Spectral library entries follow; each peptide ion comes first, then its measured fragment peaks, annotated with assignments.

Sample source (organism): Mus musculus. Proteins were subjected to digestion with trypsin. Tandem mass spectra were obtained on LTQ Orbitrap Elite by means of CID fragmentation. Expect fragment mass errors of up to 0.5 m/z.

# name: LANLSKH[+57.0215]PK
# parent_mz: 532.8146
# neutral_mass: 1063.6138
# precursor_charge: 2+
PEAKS
226.10 -> 0.096 = y(2)-H2O | 244.09 -> 0.246 = y(2) | 292.07 -> 0.054 | 299.10 -> 0.180 = b(3) | 300.12 -> 0.036 | 384.13 -> 0.132
396.28 -> 0.047 | 402.23 -> 0.068 | 411.32 -> 0.081 | 412.21 -> 0.103 = b(4) | 420.31 -> 0.071 = y(3)-H2O | 432.02 -> 0.178
438.25 -> 0.311 = y(3) | 439.18 -> 0.101 = y(3) isotope | 440.89 -> 0.470 = y(7) 2+ | 459.92 -> 0.064 | 461.41 -> 0.037 | 467.58 -> 0.045
468.92 -> 0.244 | 472.67 -> 0.049 | 476.48 -> 0.280 = y(8) 2+ | 480.21 -> 0.041 | 481.27 -> 0.053 = b(5)-H2O | 482.11 -> 0.110
490.59 -> 0.046 | 491.81 -> 0.123 | 494.78 -> 0.043 | 495.49 -> 0.062 | 498.25 -> 0.055 | 499.52 -> 0.121
500.53 -> 0.072 | 505.26 -> 0.052 | 506.83 -> 0.107 | 507.72 -> 0.053 | 511.36 -> 0.188 | 515.45 -> 0.452
516.59 -> 0.069 | 517.96 -> 0.165 | 520.41 -> 0.083 | 521.39 -> 0.166 | 522.97 -> 0.202 | 524.15 -> 1.000 = precursor-H2O 2+
566.39 -> 0.097 = y(4) | 572.65 -> 0.056 | 585.32 -> 0.038 | 596.18 -> 0.036 | 605.32 -> 0.084 | 610.43 -> 0.095 = b(6)-NH3
611.08 -> 0.160 | 619.35 -> 0.056 | 627.43 -> 0.111 = b(6) | 635.39 -> 0.036 = y(5)-H2O | 651.52 -> 0.051 | 653.39 -> 0.356 = y(5)
654.35 -> 0.090 = y(5) isotope | 660.26 -> 0.150 | 660.94 -> 0.042 | 742.23 -> 0.060 | 747.14 -> 0.061 | 766.51 -> 0.091 = y(6)
803.49 -> 0.410 = b(7)-H2O | 804.56 -> 0.148 = b(7)-H2O isotope | 862.57 -> 0.037 = y(7)-H2O | 880.56 -> 0.130 = y(7)
//
Estimated confidence: highly likely, 90%